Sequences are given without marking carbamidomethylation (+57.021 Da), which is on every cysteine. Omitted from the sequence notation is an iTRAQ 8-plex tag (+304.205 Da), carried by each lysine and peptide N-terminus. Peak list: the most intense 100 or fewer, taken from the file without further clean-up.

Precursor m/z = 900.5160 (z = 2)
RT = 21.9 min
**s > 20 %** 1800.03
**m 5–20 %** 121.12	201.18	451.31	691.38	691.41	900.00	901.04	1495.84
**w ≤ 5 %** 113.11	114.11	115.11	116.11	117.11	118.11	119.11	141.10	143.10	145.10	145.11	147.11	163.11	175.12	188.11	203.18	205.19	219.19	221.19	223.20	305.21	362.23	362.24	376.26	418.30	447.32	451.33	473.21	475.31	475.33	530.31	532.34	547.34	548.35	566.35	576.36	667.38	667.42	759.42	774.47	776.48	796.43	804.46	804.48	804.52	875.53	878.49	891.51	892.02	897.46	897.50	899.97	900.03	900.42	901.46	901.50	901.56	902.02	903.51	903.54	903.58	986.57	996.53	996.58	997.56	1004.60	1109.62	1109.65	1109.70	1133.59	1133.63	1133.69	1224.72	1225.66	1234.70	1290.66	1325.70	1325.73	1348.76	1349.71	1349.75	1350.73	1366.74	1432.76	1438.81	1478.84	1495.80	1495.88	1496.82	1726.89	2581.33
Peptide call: GLTDLVTETDK (confidence 99%)
Mods: only the fixed ones; Chemical formula: C64[13C]14H134N18[15N]2O27; Theoretical neutral mass: 1799.0138 Da; Mass error: +2.0 ppm; Explained intensity: 24%
Peak assignments:
m/z 113.11: tag reporter
m/z 114.11: tag reporter
m/z 115.11: tag reporter
m/z 116.11: tag reporter
m/z 117.11: tag reporter
m/z 118.11: tag reporter
m/z 119.11: tag reporter
m/z 305.21: tag ion
m/z 362.23: b1
m/z 447.32: a2
m/z 451.31: y1
m/z 475.31: b2
m/z 566.35: y2
m/z 576.36: b3
m/z 667.38: y3
m/z 776.48: a5
m/z 796.43: y4
m/z 804.48: b5
m/z 891.51: prec-H2O²⁺
m/z 897.50: y5
m/z 903.54: b6
m/z 986.57: b7-H2O
m/z 1004.60: b7
m/z 1109.65: y7
m/z 1133.63: b8
m/z 1234.70: b9
m/z 1325.70: y9
m/z 1349.71: b10
m/z 1438.81: y10

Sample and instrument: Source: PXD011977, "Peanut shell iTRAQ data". The sample is from Arachis hypogaea. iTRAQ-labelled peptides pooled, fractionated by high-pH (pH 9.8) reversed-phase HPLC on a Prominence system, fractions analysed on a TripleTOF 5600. The sample: run type: fraction series; material: shell; extract: high-pH reversed-phase peptide fraction; itraq channels: mixed treatment conditions. Enzyme: trypsin. What were the spectra measured on? TripleTOF 5600.